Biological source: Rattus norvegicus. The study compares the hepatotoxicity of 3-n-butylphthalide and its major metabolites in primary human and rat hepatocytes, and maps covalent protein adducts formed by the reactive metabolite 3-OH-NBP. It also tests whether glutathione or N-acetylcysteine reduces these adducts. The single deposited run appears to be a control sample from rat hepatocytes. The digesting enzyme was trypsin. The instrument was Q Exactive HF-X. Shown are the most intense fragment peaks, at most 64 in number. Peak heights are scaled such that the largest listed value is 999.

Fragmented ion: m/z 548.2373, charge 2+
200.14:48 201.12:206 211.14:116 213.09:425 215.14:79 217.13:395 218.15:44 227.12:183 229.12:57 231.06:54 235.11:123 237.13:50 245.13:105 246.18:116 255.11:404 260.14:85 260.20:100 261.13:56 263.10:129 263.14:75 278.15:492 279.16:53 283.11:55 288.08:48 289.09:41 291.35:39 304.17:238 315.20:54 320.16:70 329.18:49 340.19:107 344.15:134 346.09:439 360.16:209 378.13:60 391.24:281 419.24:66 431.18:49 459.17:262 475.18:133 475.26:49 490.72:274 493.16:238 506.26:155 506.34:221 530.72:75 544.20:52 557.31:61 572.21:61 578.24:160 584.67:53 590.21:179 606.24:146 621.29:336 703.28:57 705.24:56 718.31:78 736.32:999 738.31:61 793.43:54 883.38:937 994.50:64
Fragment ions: 278.15: y2 +MK | 391.24: y3 +L | 506.26: y4 +D | 621.29: y5 +D | 736.32: y6 +D | 883.38: y7 +F | 490.72: y8^2 +P | 213.09: b2 +DP | 360.16: b3 +F | 475.18: b4 +D | 590.21: b5 +D | 705.24: b6 +D | 261.13: y2-NH3 | 718.31: y6-H2O | 572.21: b5-H2O | 229.12: int. DL | 231.06: int. DD | 235.11: int. FD-CO | 245.13: int. PF | 263.10: int. FD | 346.09: int. DDD | 378.13: int. FDD | 459.17: int. DDDL | 493.16: int. FDDD
Candidates, best first:
1. DPFDDDLMK	very strong, 99%
Modifications: none | Calculated mass: 1094.4590 Da | Explained intensity: 61% | Backbone bonds with an ion: 7 of 8 | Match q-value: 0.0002 | Source protein: Long-chain-fatty-acid--CoA ligase 5 (Acsl5, O88813) | Residues: 213-221 | Organism: Rattus norvegicus | Precursor neutral mass: 1094.460 Da | Specificity: one end was not made by the enzyme | Order not fixed by the main ion series: M8-K9